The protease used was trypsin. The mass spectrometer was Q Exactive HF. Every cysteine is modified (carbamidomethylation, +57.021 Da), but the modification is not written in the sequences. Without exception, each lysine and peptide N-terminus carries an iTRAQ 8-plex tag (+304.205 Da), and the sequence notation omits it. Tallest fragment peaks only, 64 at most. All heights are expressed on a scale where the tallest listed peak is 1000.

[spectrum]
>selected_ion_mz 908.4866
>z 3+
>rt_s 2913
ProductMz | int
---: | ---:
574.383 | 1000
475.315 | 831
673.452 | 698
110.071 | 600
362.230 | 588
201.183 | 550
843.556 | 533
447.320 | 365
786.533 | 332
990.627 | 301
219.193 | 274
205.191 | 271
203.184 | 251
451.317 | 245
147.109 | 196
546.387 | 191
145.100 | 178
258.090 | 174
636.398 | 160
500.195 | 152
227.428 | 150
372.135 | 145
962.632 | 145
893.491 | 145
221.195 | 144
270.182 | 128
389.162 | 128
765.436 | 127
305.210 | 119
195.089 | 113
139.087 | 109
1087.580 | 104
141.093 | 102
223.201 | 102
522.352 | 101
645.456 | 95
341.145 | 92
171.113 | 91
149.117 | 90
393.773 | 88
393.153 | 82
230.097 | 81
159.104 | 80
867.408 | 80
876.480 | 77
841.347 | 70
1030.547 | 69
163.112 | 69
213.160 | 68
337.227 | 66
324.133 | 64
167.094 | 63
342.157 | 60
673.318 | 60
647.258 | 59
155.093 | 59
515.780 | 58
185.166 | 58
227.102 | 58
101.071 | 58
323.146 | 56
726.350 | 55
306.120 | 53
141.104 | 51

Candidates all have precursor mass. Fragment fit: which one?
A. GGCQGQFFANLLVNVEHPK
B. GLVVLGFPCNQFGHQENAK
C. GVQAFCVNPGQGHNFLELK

It is B, GLVVLGFPCNQFGHQENAK. Matches (b and y ions) = 2 for A, 16 for B and 2 for C.

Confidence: secure, 99%
Peak assignments:
b3 574.383
b2 475.315
b4 673.452
H immonium 110.071
b1 362.230
b6 843.556
a2 447.320
b5 786.533
b7 990.627
y1 451.317
a3 546.387
internal-PC 258.090
y3 636.398
a7 962.632
y5 893.491
internal-VLG 270.182
y4 765.436
whole tag 305.210
y7 1087.580
y2 522.352
a4 645.456
internal-LG 171.113
y12++ 867.408
y5-NH3 876.480
y6 1030.547
internal-LV 213.160
internal-FGH 342.157
internal-PCNQF 647.258
y6++ 515.780
Q immonium 101.071
internal-GHQ 323.146